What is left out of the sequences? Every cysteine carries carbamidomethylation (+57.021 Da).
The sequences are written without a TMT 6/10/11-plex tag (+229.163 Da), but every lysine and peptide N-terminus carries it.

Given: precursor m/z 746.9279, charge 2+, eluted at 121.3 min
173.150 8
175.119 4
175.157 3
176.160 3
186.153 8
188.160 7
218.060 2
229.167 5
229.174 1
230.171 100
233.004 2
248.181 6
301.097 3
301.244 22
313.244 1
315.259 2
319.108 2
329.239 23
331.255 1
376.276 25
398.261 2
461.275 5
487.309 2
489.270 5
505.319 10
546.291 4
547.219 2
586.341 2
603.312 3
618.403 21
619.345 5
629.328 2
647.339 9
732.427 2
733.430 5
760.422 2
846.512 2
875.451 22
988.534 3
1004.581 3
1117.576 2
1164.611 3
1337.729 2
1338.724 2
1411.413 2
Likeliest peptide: VCGTIDIEK [near certain, 99%]
Explained intensity: 81% | From protein: Mg-protoporphyrin IX chelatase (chlI, Q4G388) | Position in protein: 119-127 | Observed mass: 1491.841 Da
Annotated peaks: 376.276: y1 | 505.319: y2 | 618.403: y3 | 733.430: y4 | 846.512: y5 | 1004.581: y7 | 1164.611: y8 | 329.239: b1 | 489.270: b2 | 546.291: b3 | 647.339: b4 | 760.422: b5 | 875.451: b6 | 988.534: b7 | 1117.576: b8 | 487.309: y2-H2O | 629.328: b4-H2O | 301.244: a1 | 461.275: a2 | 619.345: a4 | 732.427: a5 | 218.060: internal CG | 301.097: internal CGT-H2O | 319.108: internal CGT | 230.171: intact tag

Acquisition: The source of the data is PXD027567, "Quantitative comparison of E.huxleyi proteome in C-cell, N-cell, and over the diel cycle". The origin of the sample is Emiliania huxleyi. Protein cleavage by trypsin. Fragmentation was carried out by HCD, with Q Exactive HF as the instrument.